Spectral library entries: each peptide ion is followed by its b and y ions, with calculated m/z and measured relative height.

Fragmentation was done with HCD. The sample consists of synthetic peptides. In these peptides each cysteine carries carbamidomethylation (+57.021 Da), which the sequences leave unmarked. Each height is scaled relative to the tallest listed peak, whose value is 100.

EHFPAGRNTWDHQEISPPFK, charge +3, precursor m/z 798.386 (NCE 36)
147.11,25(y1) 267.11,100(b2) 391.23,23(y3) 414.18,65(b3) 488.29,85(y4)
575.32,13(y5) 582.27,21(b5) 656.30,13(b11^2) 990.49,16(y17^2) 1082.56,12(y9)
1311.59,14(b11)

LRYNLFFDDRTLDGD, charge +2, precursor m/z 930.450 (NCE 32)
270.19,9(b2) 660.38,4(b5) 670.84,8(b10^2) 676.33,21(y6) 721.36,2(b11^2)
777.91,3(b12^2) 791.35,39(y7) 807.45,6(b6) 835.42,100(b13^2) 863.93,6(b14^2)
906.38,4(y8) 954.52,4(b7) 1053.45,6(y9) 1069.55,46(b8) 1184.57,15(b9)
1200.52,7(y10) 1313.60,2(y11) 1427.64,3(y12) 1590.71,4(y13)

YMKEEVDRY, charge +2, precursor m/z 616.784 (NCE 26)
182.08,9(y1) 295.11,12(b2) 469.73,100(y7^2) 526.25,10(b8^2) 535.25,53(y8^2)
681.32,37(y5) 810.36,66(y6) 938.46,68(y7)

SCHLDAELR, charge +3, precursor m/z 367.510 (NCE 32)
175.12,51(y1) 193.07,3(b3^2) 244.65,2(y4^2) 248.07,3(b2) 288.20,100(y2)
307.12,10(b5^2) 385.13,30(b3) 417.25,39(y3) 427.23,21(y7^2) 488.28,46(y4)
507.25,11(y8^2) 603.31,43(y5) 613.24,13(b5) 684.28,4(b6) 716.39,30(y6)

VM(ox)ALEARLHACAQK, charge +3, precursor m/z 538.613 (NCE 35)
147.11,36(y1) 247.11,20(b2) 275.17,3(y2) 318.15,5(b3) 346.21,10(y3)
506.24,12(y4) 527.78,17(y9^2) 577.28,15(y5) 592.30,16(y10^2) 648.85,31(y11^2)
684.36,100(y12^2) 714.34,4(y6) 757.88,25(y13^2) 827.42,4(y7)

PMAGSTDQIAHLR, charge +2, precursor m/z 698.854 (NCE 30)
175.12,20(y1) 229.10,51(b2) 288.20,9(y2) 300.14,26(b3) 357.16,9(b4)
425.26,18(y3) 444.19,2(b5) 496.30,27(y4) 520.78,3(y9^2) 549.29,17(y10^2)
584.81,30(y11^2) 609.38,11(y5) 650.33,29(y12^2) 660.27,8(b7) 737.44,25(y6)
852.47,17(y7) 901.41,4(b9) 953.52,23(y8) 1040.55,20(y9) 1097.57,57(y10)
1109.50,4(b11) 1168.61,100(y11) 1299.65,16(y12)

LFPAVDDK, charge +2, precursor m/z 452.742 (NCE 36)
147.11,31(y1) 261.16,10(b2) 262.14,100(y2) 322.67,37(y6^2) 377.17,68(y3)
476.24,51(y4) 547.27,66(y5) 644.33,85(y6) 791.39,1(y7)